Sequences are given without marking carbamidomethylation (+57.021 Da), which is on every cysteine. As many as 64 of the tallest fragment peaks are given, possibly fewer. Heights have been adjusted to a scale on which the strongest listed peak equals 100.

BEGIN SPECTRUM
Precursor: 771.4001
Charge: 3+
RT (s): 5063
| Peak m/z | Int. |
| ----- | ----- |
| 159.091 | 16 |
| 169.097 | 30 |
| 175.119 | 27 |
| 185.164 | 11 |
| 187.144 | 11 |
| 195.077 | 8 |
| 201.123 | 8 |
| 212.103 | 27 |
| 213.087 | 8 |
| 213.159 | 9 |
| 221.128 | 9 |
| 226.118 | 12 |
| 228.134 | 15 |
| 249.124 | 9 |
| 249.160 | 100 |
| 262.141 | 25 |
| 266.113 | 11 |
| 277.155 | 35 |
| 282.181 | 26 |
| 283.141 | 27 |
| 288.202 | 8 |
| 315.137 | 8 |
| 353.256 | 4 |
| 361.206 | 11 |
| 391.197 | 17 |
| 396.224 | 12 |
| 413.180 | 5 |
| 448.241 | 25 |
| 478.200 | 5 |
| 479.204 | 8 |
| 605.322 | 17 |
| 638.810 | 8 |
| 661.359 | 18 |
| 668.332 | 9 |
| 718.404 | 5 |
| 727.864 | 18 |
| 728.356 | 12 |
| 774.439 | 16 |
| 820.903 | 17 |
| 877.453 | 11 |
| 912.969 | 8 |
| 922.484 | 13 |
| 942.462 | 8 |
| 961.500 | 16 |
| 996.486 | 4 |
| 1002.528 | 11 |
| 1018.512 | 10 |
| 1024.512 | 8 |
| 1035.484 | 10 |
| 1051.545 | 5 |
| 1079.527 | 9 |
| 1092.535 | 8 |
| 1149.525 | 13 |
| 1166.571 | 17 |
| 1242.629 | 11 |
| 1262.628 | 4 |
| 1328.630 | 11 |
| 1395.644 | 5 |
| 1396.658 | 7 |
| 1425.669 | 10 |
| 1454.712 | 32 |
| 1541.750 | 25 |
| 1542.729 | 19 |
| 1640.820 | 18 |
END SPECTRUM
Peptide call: YINPAIVSPDAFDIINVSVDK, carrying a sodium ion in place of a proton (+21.982 Da) at an undetermined site (0.90)
Source protein: Ras GTPase-activating-like protein IQGAP1 (DPMN_106592, A0A9D4K591); Protein positions: 1317-1337; Organism: Dreissena polymorpha
Annotated peaks:
169.097	int PA
185.164	int IV-CO
212.103	int NP
213.087	int PD
213.159	int IV
228.134	int IN
249.160	a2
262.141	y2
277.155	b2
282.181	int PAI
283.141	int NPA
361.206	y3
391.197	b3
396.224	int INPA
448.241	y4
661.359	y6
727.864	y13^2+
774.439	y7
820.903	y15^2+
877.453	y16^2+
912.969	y17^2+
961.500	y18^2+
1018.512	y19^2+
1024.512	y9
1242.629	y11
1425.669	b13
1454.712	y13
1541.750	y14
1640.820	y15

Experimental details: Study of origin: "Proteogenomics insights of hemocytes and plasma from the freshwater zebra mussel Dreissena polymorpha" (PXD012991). The sample under study is from Dreissena polymorpha. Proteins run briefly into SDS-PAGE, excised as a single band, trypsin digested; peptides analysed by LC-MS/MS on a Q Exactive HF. Digest: trypsin.